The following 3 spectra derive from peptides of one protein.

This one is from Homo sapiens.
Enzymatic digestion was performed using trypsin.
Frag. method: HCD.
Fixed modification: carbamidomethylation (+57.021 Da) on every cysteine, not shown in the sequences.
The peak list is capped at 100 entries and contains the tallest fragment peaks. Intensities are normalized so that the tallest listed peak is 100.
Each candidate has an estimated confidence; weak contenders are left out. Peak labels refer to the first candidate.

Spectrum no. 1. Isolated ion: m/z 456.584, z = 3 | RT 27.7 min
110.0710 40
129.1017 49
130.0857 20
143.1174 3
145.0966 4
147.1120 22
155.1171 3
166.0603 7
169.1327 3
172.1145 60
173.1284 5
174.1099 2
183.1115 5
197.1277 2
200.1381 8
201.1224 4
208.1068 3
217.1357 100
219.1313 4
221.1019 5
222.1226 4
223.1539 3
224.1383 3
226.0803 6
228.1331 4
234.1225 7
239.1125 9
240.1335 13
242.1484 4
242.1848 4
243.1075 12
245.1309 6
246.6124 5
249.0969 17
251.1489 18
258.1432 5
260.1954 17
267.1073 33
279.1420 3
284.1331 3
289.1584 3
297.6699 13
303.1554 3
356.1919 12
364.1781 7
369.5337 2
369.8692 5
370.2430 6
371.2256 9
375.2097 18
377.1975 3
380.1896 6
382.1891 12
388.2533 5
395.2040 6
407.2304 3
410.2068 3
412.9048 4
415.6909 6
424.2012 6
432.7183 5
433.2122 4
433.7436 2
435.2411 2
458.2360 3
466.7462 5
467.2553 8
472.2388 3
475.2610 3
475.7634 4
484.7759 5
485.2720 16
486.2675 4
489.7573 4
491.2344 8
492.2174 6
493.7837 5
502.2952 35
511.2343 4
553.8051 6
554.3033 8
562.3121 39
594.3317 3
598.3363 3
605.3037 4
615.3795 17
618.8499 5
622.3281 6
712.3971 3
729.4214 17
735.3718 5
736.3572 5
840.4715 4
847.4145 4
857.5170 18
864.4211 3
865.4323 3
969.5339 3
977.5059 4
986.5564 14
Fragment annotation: [(147.11, "y1"), (260.20, "y2"), (388.25, "y3"), (502.30, "y4"), (615.38, "y5"), (729.42, "y6"), (857.52, "y7"), (986.56, "y8"), (493.78, "y8(2+)"), (562.31, "y9(2+)"), (375.21, "y9(3+)"), (618.85, "y10(2+)"), (412.90, "y10(3+)"), (245.13, "b2"), (382.19, "b3"), (511.23, "b4"), (129.10, "y1-H2O"), (130.09, "y1-NH3"), (242.18, "y2-H2O"), (370.24, "y3-H2O"), (371.23, "y3-NH3"), (485.27, "y4-NH3"), (712.40, "y6-NH3"), (969.53, "y8-NH3"), (484.78, "y8-H2O(2+)"), (364.18, "b3-H2O"), (217.14, "a2"), (200.14, "NI-CO internal"), (223.15, "IH-CO internal"), (228.13, "NI internal"), (239.11, "HE-CO internal"), (240.13, "EK-H2O internal"), (242.15, "QL internal"), (243.11, "NQ internal"), (249.10, "HE-H2O internal"), (251.15, "IH internal"), (258.14, "EK internal"), (267.11, "HE internal"), (356.19, "INQ internal"), (380.19, "IHE internal"), (395.20, "HEK internal"), (110.07, "immonium H")]
Putative peptide: MIHEKNINQLK 0.99

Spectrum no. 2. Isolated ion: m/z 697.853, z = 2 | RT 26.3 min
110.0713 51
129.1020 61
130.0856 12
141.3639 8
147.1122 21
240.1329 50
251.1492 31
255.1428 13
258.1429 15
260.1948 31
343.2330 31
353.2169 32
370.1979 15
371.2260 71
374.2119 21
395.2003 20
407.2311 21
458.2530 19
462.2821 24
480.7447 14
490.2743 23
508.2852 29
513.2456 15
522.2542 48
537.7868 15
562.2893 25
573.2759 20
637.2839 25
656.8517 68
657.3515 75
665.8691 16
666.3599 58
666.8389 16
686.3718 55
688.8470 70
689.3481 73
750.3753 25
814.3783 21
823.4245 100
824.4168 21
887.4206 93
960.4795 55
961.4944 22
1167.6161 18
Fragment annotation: [(147.11, "y1"), (260.19, "y2"), (407.23, "y3"), (522.25, "y4"), (637.28, "y5"), (750.38, "y6"), (887.42, "y7"), (258.14, "b2"), (371.23, "b3"), (508.29, "b4"), (129.10, "y1-H2O"), (130.09, "y1-NH3"), (686.37, "y6-CH4SO"), (823.42, "y7-CH4SO"), (960.48, "y8-CH4SO"), (240.13, "b2-H2O"), (353.22, "b3-H2O"), (490.27, "b4-H2O"), (343.23, "a3"), (688.85, "prec-H2O(2+)"), (689.35, "prec-NH3(2+)"), (251.15, "IH internal"), (110.07, "immonium H")]
Putative peptide: EKIHHLDDM[Oxidation]LK 0.99

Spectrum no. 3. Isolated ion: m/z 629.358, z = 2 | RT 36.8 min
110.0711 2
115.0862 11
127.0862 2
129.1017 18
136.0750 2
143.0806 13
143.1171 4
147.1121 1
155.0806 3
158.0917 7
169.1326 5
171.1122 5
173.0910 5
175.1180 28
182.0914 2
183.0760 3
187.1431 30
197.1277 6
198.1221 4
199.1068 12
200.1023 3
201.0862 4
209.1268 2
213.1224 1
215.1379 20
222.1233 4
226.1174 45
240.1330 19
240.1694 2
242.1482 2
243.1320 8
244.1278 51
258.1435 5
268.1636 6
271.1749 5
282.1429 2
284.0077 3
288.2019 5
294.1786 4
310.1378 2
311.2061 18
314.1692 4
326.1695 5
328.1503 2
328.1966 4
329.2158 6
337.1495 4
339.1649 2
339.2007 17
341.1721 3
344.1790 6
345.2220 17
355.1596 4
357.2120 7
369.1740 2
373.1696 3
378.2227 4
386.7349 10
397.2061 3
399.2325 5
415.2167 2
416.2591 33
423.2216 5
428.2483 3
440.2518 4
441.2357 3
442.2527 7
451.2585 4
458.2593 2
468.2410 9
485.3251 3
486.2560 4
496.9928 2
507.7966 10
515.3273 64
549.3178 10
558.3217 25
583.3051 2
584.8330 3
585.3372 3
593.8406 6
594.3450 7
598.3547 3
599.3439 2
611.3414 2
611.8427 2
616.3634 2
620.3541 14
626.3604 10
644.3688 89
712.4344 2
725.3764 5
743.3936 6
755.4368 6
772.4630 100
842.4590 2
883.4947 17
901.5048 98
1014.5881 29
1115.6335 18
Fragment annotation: [(175.12, "y1"), (288.20, "y2"), (345.22, "y3"), (416.26, "y4"), (515.33, "y5"), (644.37, "y6"), (772.46, "y7"), (386.73, "y7(2+)"), (901.50, "y8"), (451.26, "y8(2+)"), (1014.59, "y9"), (507.80, "y9(2+)"), (1115.63, "y10"), (558.32, "y10(2+)"), (593.84, "y11(2+)"), (143.08, "b2"), (244.13, "b3"), (357.21, "b4"), (486.26, "b5"), (743.39, "b7"), (842.46, "b8"), (158.09, "y1-NH3"), (271.17, "y2-NH3"), (328.20, "y3-NH3"), (399.23, "y4-NH3"), (626.36, "y6-H2O"), (755.44, "y7-NH3"), (378.22, "y7-NH3(2+)"), (883.49, "y8-H2O"), (442.25, "y8-H2O(2+)"), (549.32, "y10-H2O(2+)"), (584.83, "y11-H2O(2+)"), (226.12, "b3-H2O"), (339.20, "b4-H2O"), (468.24, "b5-H2O"), (725.38, "b7-H2O"), (115.09, "a2"), (329.22, "a4"), (458.26, "a5"), (620.35, "prec-H2O(2+)"), (143.12, "VA-CO internal"), (155.08, "AT-H2O internal"), (171.11, "VA internal"), (173.09, "AT internal"), (187.14, "TL-CO internal"), (197.13, "TL-H2O internal"), (215.14, "TL internal"), (240.13, "EK-H2O internal"), (242.15, "AGL internal"), (243.13, "LE internal"), (258.14, "EK internal"), (326.17, "TLE-H2O internal"), (344.18, "TLE internal"), (415.22, "ATLE internal"), (428.25, "KEVA internal"), (585.34, "y11-H2O(2+) iso1"), (594.35, "y11(2+) iso1")]
Putative peptide: AATLEKEVAGLR 0.99

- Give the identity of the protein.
  Tuftelin (TUFT1, Q9NNX1).

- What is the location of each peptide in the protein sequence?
  MIHEKNINQLK (90-100), AATLEKEVAGLR (274-285), EKIHHLDDMLK (286-296).

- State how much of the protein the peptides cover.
  The covered part amounts to 34 of 390 residues (9%).